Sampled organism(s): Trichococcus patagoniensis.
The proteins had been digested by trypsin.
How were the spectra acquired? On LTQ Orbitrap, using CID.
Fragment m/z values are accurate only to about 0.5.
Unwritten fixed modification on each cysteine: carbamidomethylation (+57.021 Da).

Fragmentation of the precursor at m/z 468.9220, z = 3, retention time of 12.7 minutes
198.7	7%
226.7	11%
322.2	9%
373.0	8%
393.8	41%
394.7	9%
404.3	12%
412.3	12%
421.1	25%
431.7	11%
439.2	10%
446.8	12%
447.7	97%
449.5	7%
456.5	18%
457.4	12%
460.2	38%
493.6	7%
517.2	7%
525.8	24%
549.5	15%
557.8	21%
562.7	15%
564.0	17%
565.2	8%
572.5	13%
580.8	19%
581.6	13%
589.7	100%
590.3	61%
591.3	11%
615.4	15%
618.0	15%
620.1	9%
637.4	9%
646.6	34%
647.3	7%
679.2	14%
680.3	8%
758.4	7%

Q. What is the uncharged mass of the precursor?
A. Using (m/z − 1.00728) × 3, the mass is 1403.744 Da.

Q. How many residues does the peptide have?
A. 11 amino acid residues.

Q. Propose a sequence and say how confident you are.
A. LLKDKQDELM[+15.9949]R
ID confidence: 99%
Also possible: none in contention

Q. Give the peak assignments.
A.
- y2, 322.2
- y5, 679.2
- y6 2+, 404.3
- y8 2+, 525.8
- y9 2+, 589.7
- y9 3+, 393.8
- y10 2+, 646.6
- b7 2+, 421.1
- b7-H2O 2+, 412.3

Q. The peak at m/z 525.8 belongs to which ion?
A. m/z 525.8 corresponds to y8 2+, i.e. the last 8 residues (DKQDELMR), charge 2+.

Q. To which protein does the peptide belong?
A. V-type ATP synthase subunit D (atpD, A0A2T5IRF9), residues 29 to 39.

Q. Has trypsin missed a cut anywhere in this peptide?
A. It contains 2, located after K3 and K5.

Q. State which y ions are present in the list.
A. y2, y5, y6, y8, y9 and y10.